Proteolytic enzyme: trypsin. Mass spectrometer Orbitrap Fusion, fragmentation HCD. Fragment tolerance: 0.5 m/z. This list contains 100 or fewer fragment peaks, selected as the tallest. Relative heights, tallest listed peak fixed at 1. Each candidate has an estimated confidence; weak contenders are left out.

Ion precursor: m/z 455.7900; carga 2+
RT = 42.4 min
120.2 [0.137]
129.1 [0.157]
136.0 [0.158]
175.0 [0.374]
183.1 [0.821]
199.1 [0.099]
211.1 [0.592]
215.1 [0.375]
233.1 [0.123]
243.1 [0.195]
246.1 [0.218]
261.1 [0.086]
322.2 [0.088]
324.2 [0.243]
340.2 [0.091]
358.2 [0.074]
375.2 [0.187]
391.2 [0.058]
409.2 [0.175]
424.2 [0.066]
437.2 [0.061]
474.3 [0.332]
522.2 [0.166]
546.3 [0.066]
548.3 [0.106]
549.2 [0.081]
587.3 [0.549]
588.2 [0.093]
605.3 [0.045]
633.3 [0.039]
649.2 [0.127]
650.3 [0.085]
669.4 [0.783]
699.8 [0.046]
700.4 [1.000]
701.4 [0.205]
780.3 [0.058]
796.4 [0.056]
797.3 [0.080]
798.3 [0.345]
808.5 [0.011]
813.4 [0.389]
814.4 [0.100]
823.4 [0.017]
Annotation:
- y1 +R, 175.0
- y3 +AE, 375.2
- y4 +V, 474.3
- y5 +L, 587.3
- y6 +L, 700.4
- y7 +L, 813.4
- b2 +PL, 211.1
- b3 +L, 324.2
- b4 +L, 437.2
- y3-NH3, 358.2
- y7-NH3, 796.4
- a2, 183.1
- y5 isotope, 588.2
- y6 isotope, 701.4
- y7 isotope, 814.4
Candidates:
  PLLLVAER - 99%
Mods: none
Calculated mass: 909.5648 Da
Mass error: +0.8 ppm
Matched intensity: 55%
Backbone bonds with an ion: 6 of 7
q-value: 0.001
Precursor neutral mass: 909.565 Da
Termini: one end was not made by the enzyme
Order taken from the database: A6-E7